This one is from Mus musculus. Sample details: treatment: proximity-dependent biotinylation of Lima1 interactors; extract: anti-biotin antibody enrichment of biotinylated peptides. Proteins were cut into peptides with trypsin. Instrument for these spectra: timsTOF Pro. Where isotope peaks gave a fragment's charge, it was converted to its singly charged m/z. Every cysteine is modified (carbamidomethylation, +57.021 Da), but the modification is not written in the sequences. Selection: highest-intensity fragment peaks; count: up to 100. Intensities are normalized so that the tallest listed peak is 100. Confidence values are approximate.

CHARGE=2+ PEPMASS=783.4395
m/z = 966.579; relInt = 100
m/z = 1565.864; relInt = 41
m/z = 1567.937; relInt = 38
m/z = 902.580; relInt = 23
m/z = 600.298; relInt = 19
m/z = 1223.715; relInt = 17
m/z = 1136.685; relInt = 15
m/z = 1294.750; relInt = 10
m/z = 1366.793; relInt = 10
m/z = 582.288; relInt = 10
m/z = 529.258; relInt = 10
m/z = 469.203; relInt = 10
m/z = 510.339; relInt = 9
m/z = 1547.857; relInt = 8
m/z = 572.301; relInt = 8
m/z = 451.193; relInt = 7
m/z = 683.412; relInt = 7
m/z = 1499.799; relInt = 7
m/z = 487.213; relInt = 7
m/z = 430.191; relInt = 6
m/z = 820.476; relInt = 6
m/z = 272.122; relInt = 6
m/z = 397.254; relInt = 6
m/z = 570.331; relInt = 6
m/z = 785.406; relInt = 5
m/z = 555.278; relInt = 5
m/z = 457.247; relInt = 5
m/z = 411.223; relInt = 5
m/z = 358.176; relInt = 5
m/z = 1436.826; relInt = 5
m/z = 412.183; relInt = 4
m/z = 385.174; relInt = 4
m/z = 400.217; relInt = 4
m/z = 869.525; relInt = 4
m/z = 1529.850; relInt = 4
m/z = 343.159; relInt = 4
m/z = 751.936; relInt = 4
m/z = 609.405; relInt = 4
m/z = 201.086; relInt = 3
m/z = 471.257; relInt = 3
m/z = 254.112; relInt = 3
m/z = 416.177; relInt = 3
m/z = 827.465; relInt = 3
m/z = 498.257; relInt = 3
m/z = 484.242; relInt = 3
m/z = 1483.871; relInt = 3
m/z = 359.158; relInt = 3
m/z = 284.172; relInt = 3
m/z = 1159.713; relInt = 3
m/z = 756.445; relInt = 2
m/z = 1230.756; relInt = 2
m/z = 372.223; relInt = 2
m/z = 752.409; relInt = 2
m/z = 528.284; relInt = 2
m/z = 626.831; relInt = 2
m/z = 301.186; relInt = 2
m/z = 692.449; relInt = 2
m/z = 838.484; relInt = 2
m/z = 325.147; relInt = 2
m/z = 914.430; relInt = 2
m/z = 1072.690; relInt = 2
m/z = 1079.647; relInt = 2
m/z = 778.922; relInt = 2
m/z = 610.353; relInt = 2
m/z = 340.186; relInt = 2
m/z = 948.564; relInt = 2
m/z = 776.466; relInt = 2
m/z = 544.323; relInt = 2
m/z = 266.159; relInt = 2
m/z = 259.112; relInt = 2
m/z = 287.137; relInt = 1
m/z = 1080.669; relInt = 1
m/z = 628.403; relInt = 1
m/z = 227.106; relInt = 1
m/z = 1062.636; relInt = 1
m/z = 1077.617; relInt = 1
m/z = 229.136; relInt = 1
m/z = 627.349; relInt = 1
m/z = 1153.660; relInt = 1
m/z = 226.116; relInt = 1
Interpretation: EAAASGLPLM[Oxidation]VIIHK, 99%
PTMs: oxidation on M10; Chemical formula: C70H120N18O20S; Calculated mass: 1564.8647 Da; Mass error: -0.2 ppm; Source protein: Thioredoxin domain-containing protein 12 (Txndc12, Q9CQU0); Location: 47-61; Taxon: Mus musculus; Residues the ladder does not order: H14-K15
Peak identities: 966.579 y8 | 1565.864 precursor | 902.580 y8-CH4SO | 600.298 b7 | 1223.715 y11 | 1136.685 y10 | 1294.750 y12 | 582.288 b7-H2O | 469.203 b6-H2O | 510.339 y4 | 572.301 a7 | 683.412 internal-PLM[Oxidation]VII | 487.213 b6 | 430.191 b5 | 272.122 b3 | 397.254 y3 | 570.331 internal-PLM[Oxidation]VI | 457.247 internal-PLM[Oxidation]V | 358.176 internal-PLM[Oxidation] | 1436.826 y14 | 412.183 b5-H2O | 869.525 y7 | 343.159 b4 | 609.405 y5 | 201.086 b2 | 254.112 b3-H2O | 284.172 y2 | 1159.713 y11-CH4SO | 756.445 y6 | 1230.756 y12-CH4SO | 325.147 b4-H2O | 1072.690 y10-CH4SO | 1079.647 y9 | 266.159 y2-H2O | 287.137 internal-AASG | 1062.636 y9-NH3